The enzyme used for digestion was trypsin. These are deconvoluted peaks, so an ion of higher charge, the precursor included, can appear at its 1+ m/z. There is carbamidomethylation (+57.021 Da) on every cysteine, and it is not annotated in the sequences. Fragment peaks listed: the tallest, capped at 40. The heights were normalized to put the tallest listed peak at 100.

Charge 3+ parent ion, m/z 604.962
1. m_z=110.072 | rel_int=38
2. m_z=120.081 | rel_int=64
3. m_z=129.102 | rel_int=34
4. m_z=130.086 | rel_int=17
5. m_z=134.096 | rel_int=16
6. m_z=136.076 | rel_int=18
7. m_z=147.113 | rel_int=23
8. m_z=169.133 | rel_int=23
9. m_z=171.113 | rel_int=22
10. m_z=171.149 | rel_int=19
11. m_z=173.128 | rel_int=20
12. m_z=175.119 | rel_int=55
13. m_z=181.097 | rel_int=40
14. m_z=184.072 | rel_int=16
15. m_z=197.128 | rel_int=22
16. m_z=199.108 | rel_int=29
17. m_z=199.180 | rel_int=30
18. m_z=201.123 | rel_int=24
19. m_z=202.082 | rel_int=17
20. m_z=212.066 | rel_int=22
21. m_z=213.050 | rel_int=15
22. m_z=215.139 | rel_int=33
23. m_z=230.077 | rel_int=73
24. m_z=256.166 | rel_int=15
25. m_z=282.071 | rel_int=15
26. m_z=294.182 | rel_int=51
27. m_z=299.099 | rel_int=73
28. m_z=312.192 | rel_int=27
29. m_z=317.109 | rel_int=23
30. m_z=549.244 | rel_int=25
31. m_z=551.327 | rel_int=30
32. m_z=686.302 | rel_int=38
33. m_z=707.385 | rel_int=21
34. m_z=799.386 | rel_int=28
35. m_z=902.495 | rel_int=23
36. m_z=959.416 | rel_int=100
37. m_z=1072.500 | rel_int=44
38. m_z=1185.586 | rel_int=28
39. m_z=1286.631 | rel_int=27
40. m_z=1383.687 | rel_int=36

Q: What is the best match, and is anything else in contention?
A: NDSLPTLICLHCVDR - 0.99

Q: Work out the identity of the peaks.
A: 110.072 imm. H, 171.113 internal PT-CO, 173.128 internal SL-CO, 175.119 y1, 181.097 internal PT-H2O, 197.128 internal TL-H2O, 199.108 internal PT, 201.123 internal SL, 202.082 a2, 212.066 b2-H2O, 213.050 b2-NH3, 215.139 internal TL, 230.077 b2, 294.182 internal LPT-H2O, 299.099 b3-H2O, 312.192 internal LPT, 317.109 b3, 549.244 y4, 686.302 y5, 799.386 y6, 959.416 y7, 1072.500 y8, 1185.586 y9, 1286.631 y10, 1383.687 y11

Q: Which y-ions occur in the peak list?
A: y1, y4, y5, y6, y7, y8, y9, y10 and y11.